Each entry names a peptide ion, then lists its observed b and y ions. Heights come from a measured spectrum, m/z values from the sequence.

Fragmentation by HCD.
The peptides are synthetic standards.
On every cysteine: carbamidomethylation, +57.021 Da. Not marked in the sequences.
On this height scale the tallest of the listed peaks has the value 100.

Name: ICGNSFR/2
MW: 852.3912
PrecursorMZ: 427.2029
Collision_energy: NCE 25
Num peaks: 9
175.119 3 y1
274.122 21 b2
322.187 2 y2
331.143 1 b3
370.661 29 y6^2
409.219 3 y3
523.262 5 y4
580.284 100 y5
740.314 95 y6

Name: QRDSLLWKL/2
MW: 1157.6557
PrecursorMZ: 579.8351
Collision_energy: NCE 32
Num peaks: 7
260.197 42 y2
400.194 5 b3
446.276 7 y3
514.288 4 b8^2
600.310 26 b5
713.394 100 b6
899.473 94 b7

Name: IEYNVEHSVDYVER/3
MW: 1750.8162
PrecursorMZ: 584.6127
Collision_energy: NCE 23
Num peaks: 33
175.119 1 y1
243.134 28 b2
283.650 1 y4^2
304.162 1 y2
341.164 1 y5^2
403.230 1 y3
406.197 1 b3
434.214 1 y7^2
443.209 1 b7^2
486.725 1 b8^2
502.743 2 y8^2
520.240 1 b4
536.259 1 b9^2
566.293 3 y4
567.265 4 y9^2
593.772 1 b10^2
616.799 4 y10^2
619.309 1 b5
673.820 10 y11^2
675.304 1 b11^2
681.320 4 y5
748.351 1 b6
755.352 100 y12^2
780.389 1 y6
819.873 34 y13^2
867.421 2 y7
885.410 1 b7
972.442 1 b8
1004.480 1 y8
1071.510 1 b9
1133.522 1 y9
1186.537 1 b10
1232.591 1 y10